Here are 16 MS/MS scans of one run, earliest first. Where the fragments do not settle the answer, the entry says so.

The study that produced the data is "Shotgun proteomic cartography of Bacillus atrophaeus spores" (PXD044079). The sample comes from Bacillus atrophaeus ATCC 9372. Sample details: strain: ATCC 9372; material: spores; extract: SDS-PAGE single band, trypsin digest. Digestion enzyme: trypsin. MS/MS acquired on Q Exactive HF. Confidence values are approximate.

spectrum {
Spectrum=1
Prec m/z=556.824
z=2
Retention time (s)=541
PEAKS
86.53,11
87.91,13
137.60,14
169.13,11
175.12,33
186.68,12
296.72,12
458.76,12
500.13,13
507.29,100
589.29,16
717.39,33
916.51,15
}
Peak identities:
175.12 y1 +R
589.29 y5
717.39 y6 +K
916.51 y8 +AK
458.76 y8++
507.29 y9++ +P
169.13 a2
Top candidate: VPAKKEDAVR
Chance of being right: 0.99

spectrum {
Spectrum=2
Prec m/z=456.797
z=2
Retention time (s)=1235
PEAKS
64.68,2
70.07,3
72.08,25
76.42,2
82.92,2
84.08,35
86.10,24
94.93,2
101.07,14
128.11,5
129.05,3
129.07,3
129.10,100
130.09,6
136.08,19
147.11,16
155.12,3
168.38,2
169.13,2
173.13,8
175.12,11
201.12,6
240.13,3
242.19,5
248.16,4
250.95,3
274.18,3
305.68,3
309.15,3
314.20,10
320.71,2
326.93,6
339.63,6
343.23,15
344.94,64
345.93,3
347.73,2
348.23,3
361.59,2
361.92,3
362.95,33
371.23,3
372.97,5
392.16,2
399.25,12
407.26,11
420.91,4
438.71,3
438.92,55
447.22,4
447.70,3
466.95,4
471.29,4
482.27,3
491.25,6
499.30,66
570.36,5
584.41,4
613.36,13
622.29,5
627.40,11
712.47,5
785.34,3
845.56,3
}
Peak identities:
147.11 y1 +K
343.23 y3 +PV
584.41 y5 +KI
712.47 y6 +Q
407.26 y7++ +T
201.12 b2 +VT
570.36 b5 +QKI
129.10 y1-H2O
130.09 y1-NH3
348.23 y6-NH3++
173.13 a2
70.07 Imm-P
72.08 Imm-V
84.08 Imm-K-NH3
86.10 Imm-L/I
101.07 Imm-Q
Top candidate: VTQKIPVK
Chance of being right: 0.99

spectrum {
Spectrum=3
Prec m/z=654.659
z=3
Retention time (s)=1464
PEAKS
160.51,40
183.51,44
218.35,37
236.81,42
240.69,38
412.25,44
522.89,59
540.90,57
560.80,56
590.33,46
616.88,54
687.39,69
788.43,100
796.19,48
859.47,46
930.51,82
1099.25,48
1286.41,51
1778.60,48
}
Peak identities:
687.39 y6
788.43 y7 +T
859.47 y8 +A
930.51 y9 +A
Top candidate: AYHGNTM[Oxidation]GALAATGQAQRK
Chance of being right: 0.60

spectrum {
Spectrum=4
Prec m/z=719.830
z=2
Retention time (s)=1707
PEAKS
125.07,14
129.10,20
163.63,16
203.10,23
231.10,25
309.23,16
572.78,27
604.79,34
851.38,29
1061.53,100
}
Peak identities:
851.38 y7
1061.53 y9 +PI
604.79 y10++ +M[Oxidation]
231.10 b2 +TE
129.10 y1-H2O
572.78 y10-CH4SO++
203.10 a2
Top candidate: TEM[Oxidation]PISQDMKDK
Chance of being right: 0.90

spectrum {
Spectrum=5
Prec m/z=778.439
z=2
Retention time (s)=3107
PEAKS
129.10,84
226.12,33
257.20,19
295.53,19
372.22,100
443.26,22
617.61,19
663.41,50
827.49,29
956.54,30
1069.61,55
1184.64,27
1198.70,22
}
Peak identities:
372.22 y3 +PQK
443.26 y4 +A
827.49 y8
956.54 y9 +E
1069.61 y10 +L
663.41 y12++ +KK
1184.64 b11
129.10 y1-H2O
226.12 internal-PQ
257.20 internal-KK
Top candidate: DDKKLEVTLAAPQK
Chance of being right: 0.90

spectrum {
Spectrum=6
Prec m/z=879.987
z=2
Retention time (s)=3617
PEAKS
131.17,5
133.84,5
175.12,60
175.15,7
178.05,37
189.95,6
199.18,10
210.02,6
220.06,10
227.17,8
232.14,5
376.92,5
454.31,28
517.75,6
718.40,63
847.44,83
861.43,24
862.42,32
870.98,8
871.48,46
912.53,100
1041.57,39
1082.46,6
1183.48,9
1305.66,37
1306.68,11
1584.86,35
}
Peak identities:
175.12 y1 +R
718.40 y6
847.44 y7 +E
1305.66 y11
227.17 b2 +II
454.31 b4 +AR
912.53 b8
1041.57 b9 +E
1584.86 b14
199.18 a2
870.98 p-H2O++
871.48 p-NH3++
Top candidate: IIARPFVDEPGNFKR
Chance of being right: 0.90

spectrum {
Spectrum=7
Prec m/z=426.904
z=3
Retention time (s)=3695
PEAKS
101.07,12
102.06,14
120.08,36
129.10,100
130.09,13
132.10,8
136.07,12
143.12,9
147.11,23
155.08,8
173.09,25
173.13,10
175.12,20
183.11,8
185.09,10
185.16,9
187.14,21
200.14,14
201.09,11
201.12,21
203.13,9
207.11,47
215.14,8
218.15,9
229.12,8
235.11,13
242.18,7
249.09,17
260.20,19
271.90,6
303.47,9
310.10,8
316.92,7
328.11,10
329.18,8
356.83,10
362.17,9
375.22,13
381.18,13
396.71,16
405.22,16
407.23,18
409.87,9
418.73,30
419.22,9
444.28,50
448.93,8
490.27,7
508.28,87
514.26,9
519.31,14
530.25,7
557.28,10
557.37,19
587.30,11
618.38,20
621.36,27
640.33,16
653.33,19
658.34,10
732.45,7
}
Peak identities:
147.11 y1 +K
260.20 y2 +L
407.23 y3 +M[Oxidation]
508.28 y4 +T
621.36 y5 +L
200.14 b2 +AK
658.34 b6
129.10 y1-H2O
130.09 y1-NH3
242.18 y2-H2O
444.28 y4-CH4SO
490.27 y4-H2O
557.37 y5-CH4SO
183.11 b2-NH3
640.33 b6-H2O
362.17 internal-LTM[Oxidation]
102.06 Imm-E
Top candidate: AKLDETLTM[Oxidation]LK
Chance of being right: 0.99

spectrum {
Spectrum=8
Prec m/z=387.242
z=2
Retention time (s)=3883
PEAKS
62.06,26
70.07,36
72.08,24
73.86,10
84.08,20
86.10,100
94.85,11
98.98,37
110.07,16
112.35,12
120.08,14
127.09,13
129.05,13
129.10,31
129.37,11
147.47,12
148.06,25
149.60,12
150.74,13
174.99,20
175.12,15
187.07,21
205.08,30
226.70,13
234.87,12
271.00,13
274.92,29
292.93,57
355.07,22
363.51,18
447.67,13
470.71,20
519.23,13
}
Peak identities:
148.06 y1 +E
205.08 y2 +G
187.07 y2-H2O
84.08 Imm-K-NH3
86.10 Imm-L/I
Top candidate: KLTIIGE
Chance of being right: 0.90

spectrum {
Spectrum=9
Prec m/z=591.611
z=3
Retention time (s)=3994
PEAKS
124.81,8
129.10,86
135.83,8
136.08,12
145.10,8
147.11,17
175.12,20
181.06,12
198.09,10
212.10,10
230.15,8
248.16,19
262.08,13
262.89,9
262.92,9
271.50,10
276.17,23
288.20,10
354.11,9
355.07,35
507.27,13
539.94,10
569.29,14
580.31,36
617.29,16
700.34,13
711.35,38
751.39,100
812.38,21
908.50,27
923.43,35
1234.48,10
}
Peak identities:
147.11 y1 +K
248.16 y2 +T
580.31 y5 +GQF
711.35 y6 +M
617.29 b5
129.10 y1-H2O
230.15 y2-H2O
923.43 y8-H2O
Top candidate: KIDEMTNETMGQFTK
Chance of being right: 0.90

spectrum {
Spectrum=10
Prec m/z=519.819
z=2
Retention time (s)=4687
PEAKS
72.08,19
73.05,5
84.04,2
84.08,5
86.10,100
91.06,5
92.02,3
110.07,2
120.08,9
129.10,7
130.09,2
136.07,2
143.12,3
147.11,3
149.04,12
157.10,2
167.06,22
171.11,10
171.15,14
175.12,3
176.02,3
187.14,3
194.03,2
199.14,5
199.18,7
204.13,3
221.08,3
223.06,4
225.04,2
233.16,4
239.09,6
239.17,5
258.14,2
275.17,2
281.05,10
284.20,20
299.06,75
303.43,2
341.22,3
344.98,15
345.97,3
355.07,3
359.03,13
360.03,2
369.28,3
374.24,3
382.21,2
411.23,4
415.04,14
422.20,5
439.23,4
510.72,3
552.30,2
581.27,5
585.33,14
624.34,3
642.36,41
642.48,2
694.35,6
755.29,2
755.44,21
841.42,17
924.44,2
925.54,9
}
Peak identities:
147.11 y1 +K
204.13 y2 +G
374.24 y4 +GI
585.33 y6 +PN
642.36 y7 +G
755.44 y8 +I
925.54 y10 +GI
171.11 b2 +IG
284.20 b3 +I
129.10 y1-H2O
130.09 y1-NH3
143.12 a2
341.22 internal-GIIG
382.21 internal-IGPN
439.23 internal-PNGIG
84.08 Imm-K-NH3
86.10 Imm-L/I
Top candidate: IGIIGPNGIGK
Chance of being right: 0.99

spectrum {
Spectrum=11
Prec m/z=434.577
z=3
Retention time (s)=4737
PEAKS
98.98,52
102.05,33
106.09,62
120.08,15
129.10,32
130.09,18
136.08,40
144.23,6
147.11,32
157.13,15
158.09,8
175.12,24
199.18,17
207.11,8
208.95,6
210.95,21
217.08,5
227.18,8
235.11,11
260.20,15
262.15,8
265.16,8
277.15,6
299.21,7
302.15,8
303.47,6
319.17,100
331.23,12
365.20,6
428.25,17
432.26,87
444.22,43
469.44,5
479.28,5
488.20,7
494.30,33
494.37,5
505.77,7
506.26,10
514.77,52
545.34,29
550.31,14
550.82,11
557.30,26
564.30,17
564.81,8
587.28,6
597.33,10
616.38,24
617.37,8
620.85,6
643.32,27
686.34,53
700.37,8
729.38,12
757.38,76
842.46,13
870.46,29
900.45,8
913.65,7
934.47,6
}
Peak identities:
175.12 y1 +R
262.15 y2 +S
319.17 y3 +G
432.26 y4 +L
545.34 y5 +L
616.38 y6 +A
444.22 b4
557.30 b5 +I
686.34 b6 +E
757.38 b7 +A
870.46 b8 +L
564.30 b11++ +LGS
158.09 y1-NH3
302.15 y3-NH3
729.38 a7
199.18 internal-LL-CO
217.08 internal-TD
227.18 internal-LL
102.05 Imm-E
Top candidate: ARTDIEALLGSR
Chance of being right: 0.99

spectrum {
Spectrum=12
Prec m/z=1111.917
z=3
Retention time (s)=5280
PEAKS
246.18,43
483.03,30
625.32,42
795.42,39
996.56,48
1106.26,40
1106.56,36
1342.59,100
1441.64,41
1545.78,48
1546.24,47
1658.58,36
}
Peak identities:
246.18 y2 +VK
625.32 y5 +TYD
795.42 y7 +GL
1342.59 y12
996.56 b18++
1545.78 y28-NH3++
Top candidate: LLETDEKLNVKPALAEKVTESDDGLTYDVK
Chance of being right: 0.60

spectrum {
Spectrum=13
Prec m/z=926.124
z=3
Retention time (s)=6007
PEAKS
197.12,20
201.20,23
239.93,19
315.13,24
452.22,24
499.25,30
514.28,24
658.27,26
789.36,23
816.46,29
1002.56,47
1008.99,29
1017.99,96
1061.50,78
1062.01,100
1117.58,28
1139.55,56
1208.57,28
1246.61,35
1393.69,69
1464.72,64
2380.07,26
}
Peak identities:
816.46 y8
1002.56 y10 +SV
1117.58 y11 +D
1246.61 y12 +E
1393.69 y13 +F
1464.72 y14 +A
1017.99 y19++
1061.50 y20++ +S
1139.55 y22++ +GV
499.25 b5
1008.99 y19-H2O++
315.13 internal-AEN
Top candidate: AAENLGVSPAEC[Carbamidomethyl]IAFEDSVNGSIAAKR
Chance of being right: 0.90

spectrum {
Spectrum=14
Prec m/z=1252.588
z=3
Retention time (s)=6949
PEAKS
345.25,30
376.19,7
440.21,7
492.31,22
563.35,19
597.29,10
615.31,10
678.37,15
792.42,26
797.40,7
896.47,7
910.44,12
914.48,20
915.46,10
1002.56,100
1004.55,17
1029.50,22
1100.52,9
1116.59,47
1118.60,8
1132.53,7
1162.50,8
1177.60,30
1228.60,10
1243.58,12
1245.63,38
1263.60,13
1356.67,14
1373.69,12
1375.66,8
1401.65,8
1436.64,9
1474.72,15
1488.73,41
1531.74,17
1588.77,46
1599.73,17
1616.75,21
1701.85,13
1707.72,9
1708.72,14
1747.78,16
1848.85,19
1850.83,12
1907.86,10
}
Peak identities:
345.25 y3 +VVK
492.31 y4 +F
563.35 y5 +A
678.37 y6 +D
792.42 y7 +N
1002.56 y9 +PL
1116.59 y10 +N
1245.63 y11 +E
1373.69 y12 +Q
1488.73 y13 +D
1616.75 y14 +Q
1848.85 y16 +TM
914.48 b8
1029.50 b9 +D
1263.60 b11 +SF
1707.72 b16
1907.86 b18 +SL
1228.60 y11-NH3
1356.67 y12-NH3
1599.73 y14-NH3
597.29 b5-H2O
797.40 b7-H2O
896.47 b8-H2O
440.21 internal-PLND
1708.72 b16 13C
Top candidate: EKELDSLVDSFGDSGQSLTMQDQENPLNDAFVVK
Chance of being right: 0.90

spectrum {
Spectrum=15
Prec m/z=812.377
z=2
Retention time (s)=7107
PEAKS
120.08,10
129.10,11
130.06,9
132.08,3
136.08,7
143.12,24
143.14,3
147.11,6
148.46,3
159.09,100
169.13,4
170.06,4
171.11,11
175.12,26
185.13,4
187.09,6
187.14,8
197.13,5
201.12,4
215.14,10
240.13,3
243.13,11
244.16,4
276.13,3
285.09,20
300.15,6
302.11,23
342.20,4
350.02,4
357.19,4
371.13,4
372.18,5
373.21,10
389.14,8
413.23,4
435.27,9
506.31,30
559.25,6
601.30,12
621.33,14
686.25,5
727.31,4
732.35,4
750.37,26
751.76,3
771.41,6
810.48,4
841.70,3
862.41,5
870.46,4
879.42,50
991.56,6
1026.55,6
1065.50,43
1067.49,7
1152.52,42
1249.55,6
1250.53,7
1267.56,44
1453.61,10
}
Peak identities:
175.12 y1 +R
435.27 y3 +FI
506.31 y4 +A
621.33 y5 +D
750.37 y6 +E
879.42 y7 +E
1065.50 y8 +W
1152.52 y9 +S
1267.56 y10 +D
1453.61 y11 +W
727.31 y11++
171.11 b2 +GL
357.19 b3 +W
559.25 b5 +DS
732.35 y6-H2O
1249.55 y10-H2O
1250.53 y10-NH3
143.12 a2
302.11 internal-WD
371.13 internal-WDS-H2O
389.14 internal-WDS
120.08 Imm-F
159.09 Imm-W
Top candidate: GLWDSWEEDAFIR
Chance of being right: 0.99
Likely co-fragmented peptide: AVELLDLVGIPMPEK, charge 2, m/z 812.46; its peaks: y1 147.11, b3 300.15, y3 373.21, y5 601.30, y7 771.41

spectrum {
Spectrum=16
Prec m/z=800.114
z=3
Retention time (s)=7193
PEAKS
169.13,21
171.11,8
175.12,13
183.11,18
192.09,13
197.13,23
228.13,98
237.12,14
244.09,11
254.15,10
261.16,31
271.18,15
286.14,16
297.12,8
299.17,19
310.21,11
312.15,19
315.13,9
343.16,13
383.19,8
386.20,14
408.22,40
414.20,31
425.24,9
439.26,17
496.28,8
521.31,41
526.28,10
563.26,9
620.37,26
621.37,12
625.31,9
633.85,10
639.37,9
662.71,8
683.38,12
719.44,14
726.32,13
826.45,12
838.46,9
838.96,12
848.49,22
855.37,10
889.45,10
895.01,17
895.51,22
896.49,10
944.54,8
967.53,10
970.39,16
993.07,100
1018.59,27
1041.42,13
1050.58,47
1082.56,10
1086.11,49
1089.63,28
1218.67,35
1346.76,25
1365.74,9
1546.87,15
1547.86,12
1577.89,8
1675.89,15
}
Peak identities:
261.16 y2 +NK
408.22 y3 +F
521.31 y4 +L
620.37 y5 +V
719.44 y6 +V
848.49 y7 +E
1018.59 y9 +GI
1089.63 y10 +A
1218.67 y11 +E
1346.76 y12 +K
1546.87 y14 +SL
838.46 y15++ +E
895.01 y16++ +I
944.54 y17++ +V
993.07 y18++ +P
1050.58 y19++ +D
1086.11 y20++ +A
228.13 b3 +AGV
299.17 b4 +A
414.20 b5 +D
271.18 a4
386.20 a5
169.13 internal-PV-CO
171.11 internal-VA
197.13 internal-PV
286.14 internal-VAD
310.21 internal-PVI
312.15 internal-DPV
343.16 internal-GVAD
383.19 internal-VADP
425.24 internal-DPVI
439.26 internal-PVIE
526.28 internal-PVIES
639.37 internal-PVIESL
838.96 y15++ 13C
895.51 y16++ 13C
Top candidate: AGVADPVIESLKEAGIEVVLFNK
Chance of being right: 0.99